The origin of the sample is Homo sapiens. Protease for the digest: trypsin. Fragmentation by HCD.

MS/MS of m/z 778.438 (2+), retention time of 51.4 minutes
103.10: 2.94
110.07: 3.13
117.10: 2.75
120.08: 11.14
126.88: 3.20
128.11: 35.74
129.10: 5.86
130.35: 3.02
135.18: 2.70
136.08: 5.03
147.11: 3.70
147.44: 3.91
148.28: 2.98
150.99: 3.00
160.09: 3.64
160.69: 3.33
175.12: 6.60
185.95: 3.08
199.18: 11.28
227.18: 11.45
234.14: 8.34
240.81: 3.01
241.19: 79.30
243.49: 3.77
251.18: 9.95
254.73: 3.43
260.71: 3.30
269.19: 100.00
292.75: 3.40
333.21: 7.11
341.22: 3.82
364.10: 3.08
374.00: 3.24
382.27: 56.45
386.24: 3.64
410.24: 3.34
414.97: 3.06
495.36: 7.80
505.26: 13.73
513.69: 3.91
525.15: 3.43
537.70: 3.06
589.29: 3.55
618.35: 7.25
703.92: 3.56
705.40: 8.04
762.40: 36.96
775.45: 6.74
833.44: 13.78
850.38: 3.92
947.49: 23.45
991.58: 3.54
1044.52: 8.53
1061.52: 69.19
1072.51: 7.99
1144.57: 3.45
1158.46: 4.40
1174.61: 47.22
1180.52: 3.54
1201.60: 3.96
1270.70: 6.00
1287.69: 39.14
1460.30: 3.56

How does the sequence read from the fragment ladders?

The precursor at m/z 778.438 with charge 2+ has a neutral mass of 1554.861 Da.

Here is the y series, read from the C-terminus and starting from water plus a proton (19.018):
y1 147.11: +128.09 = K
y2 234.14: +87.03 = S
y3 333.21: +99.07 = V
y5 505.26: +172.05 = a gap, perhaps D + G
y6 618.35: +113.09 = L/I
y8 762.40: +144.05 = a gap, perhaps G + S
y9 833.44: +71.04 = A
y10 947.49: +114.05 = N
y11 1061.52: +114.03 = N
y12 1174.61: +113.09 = L/I
y13 1287.69: +113.08 = L/I
Step from the final y ion to the whole peptide (MH+): 268.18 = a gap of unknown composition

Beginning at a proton (1.007), read the b ions from the N-terminus:
b? 269.19: +268.18 = a gap of unknown composition
b? 382.27: +113.08 = L/I
b? 495.36: +113.09 = L/I

Result: <268.18>LLNNA<144.05>L<172.05>VSK, incomplete where a mass is shown. L stands for leucine or isoleucine, which have the same mass.

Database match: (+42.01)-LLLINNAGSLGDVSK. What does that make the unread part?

(+42.01)-LL weighs 268.179, for the gap of 268.18.
GS weighs 144.053, for the gap of 144.05.
GD weighs 172.048, for the gap of 172.05.
The whole peptide comes to 1554.862 Da, against 1554.861 measured.

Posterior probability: 0.99
Fragment matches:
- y1, 147.11
- y2, 234.14
- y3, 333.21
- y5, 505.26
- y6, 618.35
- y8, 762.40
- y9, 833.44
- y10, 947.49
- y11, 1061.52
- y12, 1174.61
- y13, 1287.69
- b2, 269.19
- b3, 382.27
- b4, 495.36
- y1-H2O, 129.10
- b2-H2O, 251.18
- a1, 128.11
- a2, 241.19
- internal LL-CO, 199.18
- internal LL, 227.18
- internal LIN, 341.22